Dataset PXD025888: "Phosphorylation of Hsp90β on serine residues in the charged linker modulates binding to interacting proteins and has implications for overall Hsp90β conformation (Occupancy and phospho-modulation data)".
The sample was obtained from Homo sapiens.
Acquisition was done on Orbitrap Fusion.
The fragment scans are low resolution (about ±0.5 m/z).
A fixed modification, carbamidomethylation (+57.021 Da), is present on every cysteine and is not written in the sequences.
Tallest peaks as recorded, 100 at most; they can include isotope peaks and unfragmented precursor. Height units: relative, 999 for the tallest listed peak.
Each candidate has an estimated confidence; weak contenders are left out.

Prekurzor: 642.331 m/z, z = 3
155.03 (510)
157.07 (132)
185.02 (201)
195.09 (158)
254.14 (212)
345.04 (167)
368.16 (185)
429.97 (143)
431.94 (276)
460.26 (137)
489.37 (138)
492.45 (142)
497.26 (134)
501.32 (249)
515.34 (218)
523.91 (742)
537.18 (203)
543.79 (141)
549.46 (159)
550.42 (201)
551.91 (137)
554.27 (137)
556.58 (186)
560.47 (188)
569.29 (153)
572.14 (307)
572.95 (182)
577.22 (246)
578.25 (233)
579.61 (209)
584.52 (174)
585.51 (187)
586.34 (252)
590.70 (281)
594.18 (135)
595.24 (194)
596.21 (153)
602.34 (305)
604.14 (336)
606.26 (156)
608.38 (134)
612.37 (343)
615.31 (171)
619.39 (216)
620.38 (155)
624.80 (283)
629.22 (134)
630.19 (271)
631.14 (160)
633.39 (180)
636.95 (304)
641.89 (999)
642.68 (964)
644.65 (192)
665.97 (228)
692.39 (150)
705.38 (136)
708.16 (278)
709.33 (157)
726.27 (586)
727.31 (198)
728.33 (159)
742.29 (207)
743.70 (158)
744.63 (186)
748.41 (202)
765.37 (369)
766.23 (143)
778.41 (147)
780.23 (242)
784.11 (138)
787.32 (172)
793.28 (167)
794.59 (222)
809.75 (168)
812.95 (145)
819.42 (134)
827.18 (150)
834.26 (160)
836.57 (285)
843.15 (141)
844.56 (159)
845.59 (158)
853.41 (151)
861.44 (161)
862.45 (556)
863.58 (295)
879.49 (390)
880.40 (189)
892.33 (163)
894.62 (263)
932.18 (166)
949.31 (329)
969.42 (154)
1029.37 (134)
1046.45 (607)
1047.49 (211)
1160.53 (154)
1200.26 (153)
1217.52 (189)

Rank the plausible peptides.
- K[+8.0142]SQENLGNPSK[+8.0142]NEDNVK[+8.0142] | firm, 99%

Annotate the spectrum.
* 523.91 = y9++
* 1046.45 = y9
* 726.27 = y6
* 862.45 = y7
* 155.03 = y1
* 879.49 = b8
* 765.37 = b7
* 612.37 = y5
* 949.31 = y8
* 863.58 = y7 13C
* 836.57 = b15++
* 708.16 = b6
* 894.62 = y16++
* 577.22 = b5-H2O
* 665.97 = y12++
* 254.14 = y2
* 1047.49 = y9 13C
* 727.31 = y6 13C
* 595.24 = b5
* 880.40 = b8 13C
* 1217.52 = y11
* 368.16 = y3
* 787.32 = y14++
* 709.33 = b6 13C
* 1160.53 = y10
* 766.23 = b7 13C
* 594.18 = y5-H2O

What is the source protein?
Protein FAM234A (FAM234A, Q9H0X4), residues 20 to 36.